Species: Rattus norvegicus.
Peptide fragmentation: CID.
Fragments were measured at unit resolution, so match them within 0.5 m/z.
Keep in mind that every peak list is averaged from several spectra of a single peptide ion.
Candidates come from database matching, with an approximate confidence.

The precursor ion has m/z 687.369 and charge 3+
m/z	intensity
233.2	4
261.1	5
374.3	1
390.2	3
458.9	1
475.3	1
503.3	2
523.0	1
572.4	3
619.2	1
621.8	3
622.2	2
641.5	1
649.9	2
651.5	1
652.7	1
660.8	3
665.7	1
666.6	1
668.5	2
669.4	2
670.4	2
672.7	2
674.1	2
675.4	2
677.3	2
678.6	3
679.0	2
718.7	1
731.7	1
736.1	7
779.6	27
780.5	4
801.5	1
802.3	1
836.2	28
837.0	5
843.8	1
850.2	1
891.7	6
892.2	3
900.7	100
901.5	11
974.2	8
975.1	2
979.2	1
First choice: LFEISDIVVQDPSKDVGAK
Confidence in the match: 0.99
Modifications: none
Formula: C92H150N22O31
Calculated mass: 2059.0837 Da
Intensity explained: 73%
Bond coverage: 6 of 18
Ion assignments: y17 2+ at 900.7, y16 2+ at 836.2, y15 2+ at 779.6, y18 2+ at 974.2, y14 2+ at 736.1, y17-H2O 2+ at 891.7, b2 at 261.1, a2 at 233.2, b3 at 390.2, y13 2+ at 678.6, a6 at 677.3